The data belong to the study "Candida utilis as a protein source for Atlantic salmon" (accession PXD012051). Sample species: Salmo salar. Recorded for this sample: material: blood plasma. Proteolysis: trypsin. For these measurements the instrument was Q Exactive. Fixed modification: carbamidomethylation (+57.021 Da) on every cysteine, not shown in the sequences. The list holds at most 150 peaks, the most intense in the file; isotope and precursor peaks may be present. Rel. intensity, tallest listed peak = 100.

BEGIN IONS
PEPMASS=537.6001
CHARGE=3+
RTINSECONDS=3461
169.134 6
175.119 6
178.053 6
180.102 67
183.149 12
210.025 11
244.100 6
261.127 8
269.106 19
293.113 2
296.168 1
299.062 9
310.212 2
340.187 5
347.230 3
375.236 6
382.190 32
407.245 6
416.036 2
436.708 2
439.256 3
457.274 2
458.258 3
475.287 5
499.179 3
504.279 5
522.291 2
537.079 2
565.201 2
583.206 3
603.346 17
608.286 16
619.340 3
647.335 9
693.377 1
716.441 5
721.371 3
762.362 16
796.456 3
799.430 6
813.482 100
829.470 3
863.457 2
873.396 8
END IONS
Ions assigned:
347.23	y3 +TVK
475.29	y4 +Q
647.34	y6 +GD
762.36	y7 +D
269.11	b2 +MH
382.19	b3 +L
608.29	b5 +PE
721.37	b6 +L
457.27	y4-H2O
458.26	y4-NH3
873.40	y8-NH3
436.71	y8-H2O 2+
693.38	a6
340.19	int. LPE
What it could be: {"MHLPELQDGDQTVK": 0.99}
Calculated monoisotopic mass: 1609.7770 Da | Share of listed intensity explained: 29% | Backbone bonds with an ion: 8 of 13 | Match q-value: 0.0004 | Protein: Complement C4 (LOC106573398, A0ABM3EVL7) | Species: Salmo salar | Precursor neutral mass: 1609.778 Da | Order taken from the database: M1-H2, P4-E5, G9-D10, T12-K14